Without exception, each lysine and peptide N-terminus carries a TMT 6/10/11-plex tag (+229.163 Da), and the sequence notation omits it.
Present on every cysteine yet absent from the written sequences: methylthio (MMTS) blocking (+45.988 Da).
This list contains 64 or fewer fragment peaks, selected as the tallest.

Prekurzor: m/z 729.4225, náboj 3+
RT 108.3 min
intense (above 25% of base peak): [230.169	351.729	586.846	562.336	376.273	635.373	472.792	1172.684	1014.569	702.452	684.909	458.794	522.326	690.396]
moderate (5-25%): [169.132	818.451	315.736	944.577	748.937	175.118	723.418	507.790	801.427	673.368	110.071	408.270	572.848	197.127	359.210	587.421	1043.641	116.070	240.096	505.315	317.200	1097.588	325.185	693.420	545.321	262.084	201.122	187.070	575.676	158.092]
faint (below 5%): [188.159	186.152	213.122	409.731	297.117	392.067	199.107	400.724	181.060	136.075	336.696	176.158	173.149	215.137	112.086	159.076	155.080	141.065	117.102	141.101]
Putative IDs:
  KDIEVEPVQQGEK - confident
Chemical formula: C88[13C]12H167N20[15N]3O30 | Neutral mass: 2185.246 Da
Peak annotations:
376.273 → y1
505.315 → y2
562.336 → y3
690.396 → y4
818.451 → y5
409.731 → y5^2+
1014.569 → y7
507.790 → y7^2+
587.421 → b1
702.452 → b2
351.729 → b2^2+
408.270 → b3^2+
944.577 → b4
472.792 → b4^2+
1043.641 → b5
522.326 → b5^2+
1172.684 → b6
586.846 → b6^2+
635.373 → b7^2+
684.909 → b8^2+
748.937 → b9^2+
673.368 → y4-NH3
336.696 → y4-H2O^2+
801.427 → y5-NH3
400.724 → y5-H2O^2+
723.418 → parent-H2O^3+
159.076 → internal GE-CO
169.132 → internal PV-CO
187.070 → internal GE
197.127 → internal PV
325.185 → internal PVQ
230.169 → intact tag

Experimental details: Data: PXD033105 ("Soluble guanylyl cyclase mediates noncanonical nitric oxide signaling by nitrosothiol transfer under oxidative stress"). Species in the dataset: Mus musculus and Rattus norvegicus. Peptides were generated by digestion with trypsin. Acquisition instrument: Q Exactive HF.